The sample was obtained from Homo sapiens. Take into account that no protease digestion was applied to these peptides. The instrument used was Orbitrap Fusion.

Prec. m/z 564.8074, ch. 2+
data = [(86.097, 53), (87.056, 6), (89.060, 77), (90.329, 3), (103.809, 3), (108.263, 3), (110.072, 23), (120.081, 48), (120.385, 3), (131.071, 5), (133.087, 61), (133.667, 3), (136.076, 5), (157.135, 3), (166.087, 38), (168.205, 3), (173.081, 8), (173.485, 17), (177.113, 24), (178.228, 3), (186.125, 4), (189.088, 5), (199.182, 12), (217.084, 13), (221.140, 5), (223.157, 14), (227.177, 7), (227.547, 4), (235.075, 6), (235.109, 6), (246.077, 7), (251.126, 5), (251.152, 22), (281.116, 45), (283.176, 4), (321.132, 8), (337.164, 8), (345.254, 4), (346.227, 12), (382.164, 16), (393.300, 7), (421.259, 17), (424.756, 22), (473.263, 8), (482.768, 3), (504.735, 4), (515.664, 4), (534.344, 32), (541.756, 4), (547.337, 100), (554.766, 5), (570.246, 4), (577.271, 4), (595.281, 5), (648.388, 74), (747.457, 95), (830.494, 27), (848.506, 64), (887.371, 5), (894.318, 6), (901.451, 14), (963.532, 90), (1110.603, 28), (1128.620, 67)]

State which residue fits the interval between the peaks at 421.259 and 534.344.
The gap comes to 113.085. The residue that fits is leucine or isoleucine (L/I), residue mass 113.084.

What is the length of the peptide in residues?
Peptide length = 10 residues.

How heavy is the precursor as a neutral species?
1127.600 Da, where the mass equals 2 times (m/z − 1.00728).

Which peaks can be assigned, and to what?
mz,ion
86.097,immonium L/I
87.056,immonium N
110.072,immonium H
120.081,immonium F
166.087,y1
189.088,int(TD-CO)
199.182,int(LL-CO)
217.084,int(TD)
223.157,a2
227.177,int(LL)
251.152,b2
281.116,y2
346.227,b3-H2O
382.164,y3
421.259,b4
424.756,b8++
473.263,b9-H2O++
534.344,b5
577.271,y5-H2O
595.281,y5
648.388,b6
747.457,b7
830.494,b8-H2O
848.506,b8
963.532,b9
1128.620,parent

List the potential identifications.
HLLGINVTDF
ID confidence: secure, 99%